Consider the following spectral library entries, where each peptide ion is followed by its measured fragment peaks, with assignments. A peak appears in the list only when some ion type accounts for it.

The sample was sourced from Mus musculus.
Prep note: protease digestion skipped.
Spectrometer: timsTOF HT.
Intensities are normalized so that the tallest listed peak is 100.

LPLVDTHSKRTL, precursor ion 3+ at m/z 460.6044
(310.214 7) internal-PLV
(371.224 16) y6²⁺
(372.221 4) y3-NH3
(421.746 30) y7²⁺
(422.911 40) y11³⁺
(453.209 4) internal-VDTH
(470.257 6) y8-H2O²⁺
(479.258 28) y8²⁺
(517.344 11) y4
(519.788 16) y9-H2O²⁺
(528.797 62) y9²⁺
(585.336 100) y10²⁺
(604.378 35) y5
(633.863 42) y11²⁺
(741.439 13) y6
(842.479 6) y7
Confidence: 0.99

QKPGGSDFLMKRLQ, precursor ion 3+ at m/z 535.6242
(239.148 13) b2-H2O
(338.203 10) y5²⁺
(414.160 20) internal-PGGSD
(416.261 8) y3
(450.239 11) b5-H2O
(468.278 7) y7²⁺
(529.619 8) p-H2O³⁺
(544.359 16) y4
(560.297 4) y9-H2O²⁺
(597.823 8) y10²⁺
(626.331 14) y11²⁺
(626.832 20) y11²⁺+i
(658.374 3) y5-NH3
(666.352 7) y12-NH3²⁺
(674.857 100) y12²⁺
(788.480 12) y6
(935.547 4) y7
Confidence: 0.99

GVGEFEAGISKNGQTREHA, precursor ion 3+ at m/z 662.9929
(343.163 10) b4
(463.185 6) internal-GEFE
(564.282 18) y10²⁺
(610.960 13) y17³⁺
(620.819 6) y11²⁺
(649.334 25) y12²⁺
(656.990 12) p-H2O³⁺
(672.307 6) b7-H2O
(684.845 10) y13²⁺
(749.374 27) y14²⁺
(749.879 28) y14²⁺+i
(798.381 18) y7
(822.910 38) y15²⁺
(823.406 43) y15²⁺+i
(887.430 11) y16²⁺
(912.423 8) y8
(915.940 100) y17²⁺
Confidence: 0.99